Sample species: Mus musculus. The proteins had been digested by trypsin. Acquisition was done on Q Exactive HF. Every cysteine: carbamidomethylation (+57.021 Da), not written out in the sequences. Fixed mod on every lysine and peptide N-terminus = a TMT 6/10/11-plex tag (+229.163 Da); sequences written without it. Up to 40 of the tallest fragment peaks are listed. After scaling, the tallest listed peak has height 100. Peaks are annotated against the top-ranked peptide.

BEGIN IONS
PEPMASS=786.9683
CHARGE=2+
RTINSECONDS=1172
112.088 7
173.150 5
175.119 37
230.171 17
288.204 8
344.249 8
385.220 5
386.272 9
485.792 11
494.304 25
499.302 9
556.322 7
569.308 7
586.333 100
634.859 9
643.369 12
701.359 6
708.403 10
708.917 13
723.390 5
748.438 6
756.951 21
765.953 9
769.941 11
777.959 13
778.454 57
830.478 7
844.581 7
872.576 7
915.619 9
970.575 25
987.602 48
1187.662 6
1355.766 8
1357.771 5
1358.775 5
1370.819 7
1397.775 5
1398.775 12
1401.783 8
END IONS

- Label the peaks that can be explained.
  y1 (175.119) | y2 (288.204) | y4 (499.302) | y5 (586.333) | y6 (701.359) | y8 (1187.662) | b1 (386.272) | b3 (872.576) | b4 (987.602) | b4++ (494.304) | b7++ (643.369) | y3-NH3 (385.220) | y5-NH3 (569.308) | b4-NH3 (970.575) | b4-NH3++ (485.792) | b7-NH3++ (634.859) | a3 (844.581) | prec-H2O++ (777.959) | prec-NH3++ (778.454) | immonium R-NH3 (112.088) | tag ion (230.171)

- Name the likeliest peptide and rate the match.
  RKEDSPNLR [confident, 99%]